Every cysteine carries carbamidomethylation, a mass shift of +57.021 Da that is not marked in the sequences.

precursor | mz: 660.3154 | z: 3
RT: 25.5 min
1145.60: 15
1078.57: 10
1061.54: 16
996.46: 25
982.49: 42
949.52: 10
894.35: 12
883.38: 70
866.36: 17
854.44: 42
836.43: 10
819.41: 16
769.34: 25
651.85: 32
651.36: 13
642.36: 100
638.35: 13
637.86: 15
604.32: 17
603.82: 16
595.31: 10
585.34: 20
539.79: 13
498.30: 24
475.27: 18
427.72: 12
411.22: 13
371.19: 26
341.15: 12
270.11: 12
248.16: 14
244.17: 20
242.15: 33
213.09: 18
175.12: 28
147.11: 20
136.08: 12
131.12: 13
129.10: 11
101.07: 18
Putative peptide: RVIESGPDQLNDNEYTK via the M+1 peak
Confidence: 80%
Neutral mass: 1977.924 Da (M+1 peak)
Assigned peaks: {"b_6": 642.36, "y_7": 883.38, "b_9": 982.49, "b_8": 854.44, "internal-QL": 242.15, "y_6": 769.34, "y_8": 996.46, "b_4": 498.30, "y_1": 147.11, "b_5": 585.34, "internal-PD": 213.09, "Imm-Q": 101.07, "y_7-NH3": 866.36, "y_2": 248.16, "b_10-NH3++": 539.79, "y_3": 411.22, "Imm-Y": 136.08, "internal-GPD": 270.11, "b_8++": 427.72, "internal-PDQ": 341.15, "y_1-H2O": 129.10, "b_8-H2O": 836.43}

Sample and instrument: Sample: Homo sapiens. Digestion was done with trypsin. Ion dissociation was performed by HCD.